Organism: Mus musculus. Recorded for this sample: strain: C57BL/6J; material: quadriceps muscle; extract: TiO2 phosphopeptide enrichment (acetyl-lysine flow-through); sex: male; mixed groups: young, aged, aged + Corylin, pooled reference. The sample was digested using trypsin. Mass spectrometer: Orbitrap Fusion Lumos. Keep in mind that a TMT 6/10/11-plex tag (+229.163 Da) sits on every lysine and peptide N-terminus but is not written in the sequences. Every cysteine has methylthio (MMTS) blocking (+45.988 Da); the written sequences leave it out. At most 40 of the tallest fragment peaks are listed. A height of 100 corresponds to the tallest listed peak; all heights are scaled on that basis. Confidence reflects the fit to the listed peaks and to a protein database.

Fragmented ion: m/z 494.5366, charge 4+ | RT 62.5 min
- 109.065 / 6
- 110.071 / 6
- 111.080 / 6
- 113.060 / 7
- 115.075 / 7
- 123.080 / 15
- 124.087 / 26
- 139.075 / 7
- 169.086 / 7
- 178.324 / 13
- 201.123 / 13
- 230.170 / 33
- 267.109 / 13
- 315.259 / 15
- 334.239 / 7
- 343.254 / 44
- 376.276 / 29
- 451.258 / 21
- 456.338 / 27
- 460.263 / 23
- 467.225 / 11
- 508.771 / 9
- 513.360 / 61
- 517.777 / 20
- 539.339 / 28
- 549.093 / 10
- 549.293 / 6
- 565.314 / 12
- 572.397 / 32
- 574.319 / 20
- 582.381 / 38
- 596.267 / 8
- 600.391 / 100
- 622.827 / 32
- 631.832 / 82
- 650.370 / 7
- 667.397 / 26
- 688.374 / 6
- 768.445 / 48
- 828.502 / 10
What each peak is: no ion series assigned
Putative peptide: no peptide assigned
Neutral mass: 1974.117 Da